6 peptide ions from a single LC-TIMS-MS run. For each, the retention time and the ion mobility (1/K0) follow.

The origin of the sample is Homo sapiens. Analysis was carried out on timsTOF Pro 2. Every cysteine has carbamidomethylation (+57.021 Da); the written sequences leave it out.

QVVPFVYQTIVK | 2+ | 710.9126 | 78.7 min | 1.025
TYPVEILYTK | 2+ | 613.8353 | 68.3 min | 0.938
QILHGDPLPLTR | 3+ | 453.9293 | 58.2 min | 0.825
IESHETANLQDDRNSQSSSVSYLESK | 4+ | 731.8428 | 45.8 min | 1.002
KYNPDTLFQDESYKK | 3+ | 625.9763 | 48.3 min | 0.911
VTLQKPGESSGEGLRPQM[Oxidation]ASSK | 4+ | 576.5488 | 35.3 min | 0.937